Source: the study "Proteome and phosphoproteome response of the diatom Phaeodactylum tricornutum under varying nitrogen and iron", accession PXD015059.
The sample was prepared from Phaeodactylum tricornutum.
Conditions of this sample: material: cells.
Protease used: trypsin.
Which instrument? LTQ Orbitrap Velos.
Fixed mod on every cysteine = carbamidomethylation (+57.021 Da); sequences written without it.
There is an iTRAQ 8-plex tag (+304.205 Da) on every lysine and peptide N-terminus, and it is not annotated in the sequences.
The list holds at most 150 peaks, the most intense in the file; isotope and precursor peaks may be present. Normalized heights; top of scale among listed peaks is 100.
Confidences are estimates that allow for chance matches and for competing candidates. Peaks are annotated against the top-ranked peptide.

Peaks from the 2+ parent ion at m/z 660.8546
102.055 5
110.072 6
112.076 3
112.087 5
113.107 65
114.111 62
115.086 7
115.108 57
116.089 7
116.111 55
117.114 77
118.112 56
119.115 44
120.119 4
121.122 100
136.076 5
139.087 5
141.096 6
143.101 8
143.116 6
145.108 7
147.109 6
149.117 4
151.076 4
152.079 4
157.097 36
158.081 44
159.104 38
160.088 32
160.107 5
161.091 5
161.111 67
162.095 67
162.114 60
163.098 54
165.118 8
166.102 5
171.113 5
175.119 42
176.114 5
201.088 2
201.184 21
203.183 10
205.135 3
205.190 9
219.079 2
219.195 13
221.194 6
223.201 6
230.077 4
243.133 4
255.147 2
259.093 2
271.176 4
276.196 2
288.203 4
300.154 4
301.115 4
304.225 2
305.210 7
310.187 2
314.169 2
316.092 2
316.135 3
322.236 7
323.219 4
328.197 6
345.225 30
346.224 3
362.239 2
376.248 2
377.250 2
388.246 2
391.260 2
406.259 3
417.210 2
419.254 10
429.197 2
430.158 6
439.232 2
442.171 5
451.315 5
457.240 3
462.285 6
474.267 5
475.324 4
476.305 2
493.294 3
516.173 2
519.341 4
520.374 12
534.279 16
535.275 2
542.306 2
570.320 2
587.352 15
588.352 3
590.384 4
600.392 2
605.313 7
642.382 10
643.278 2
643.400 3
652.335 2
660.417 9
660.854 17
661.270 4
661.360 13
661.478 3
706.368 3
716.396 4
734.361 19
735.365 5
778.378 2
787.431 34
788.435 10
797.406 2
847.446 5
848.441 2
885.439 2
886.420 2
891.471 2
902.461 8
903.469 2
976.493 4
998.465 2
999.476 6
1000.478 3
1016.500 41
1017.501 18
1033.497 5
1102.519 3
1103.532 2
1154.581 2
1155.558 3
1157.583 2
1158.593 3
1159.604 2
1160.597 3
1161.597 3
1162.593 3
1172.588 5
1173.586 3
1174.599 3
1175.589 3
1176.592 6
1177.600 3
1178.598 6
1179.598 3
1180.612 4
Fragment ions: 175.119 is y1 +R; 288.203 is y2 +I; 345.225 is y3 +G; 474.267 is y4 +E; 587.352 is y5 +L; 716.396 is y6 +E; 787.431 is y7 +A; 902.461 is y8 +D; 419.254 is b1 +N; 534.279 is b2 +D; 605.313 is b3 +A; 734.361 is b4 +E; 847.446 is b5 +L; 976.493 is b6 +E; 271.176 is y2-NH3; 328.197 is y3-NH3; 457.240 is y4-NH3; 570.320 is y5-NH3; 885.439 is y8-NH3; 391.260 is a1; 706.368 is a4; 660.854 is prec++; 300.154 is LEG internal; 314.169 is AEL internal; 429.197 is DAEL internal; 102.055 is immonium E; 112.087 is immonium R-NH3; 305.210 is intact tag; 113.107 is reporter; 114.111 is reporter; 115.108 is reporter; 116.111 is reporter; 117.114 is reporter; 118.112 is reporter; 119.115 is reporter; 120.119 is reporter; 121.122 is reporter; 588.352 is y5 isotope; 661.360 is prec++ isotope; 735.365 is b4 isotope; 788.435 is y7 isotope; 903.469 is y8 isotope
Proposed peptide: NDAELEGIR (99%)
Explained intensity: 48%; Backbone bonds with an ion: 8 of 8; From protein: Xaa-Pro aminopeptidase (PHATRDRAFT_11174, B7FVG8); Location: 318-326; Taxon: Phaeodactylum tricornutum; Precursor neutral mass: 1319.695 Da; Residues the ladder does not order: none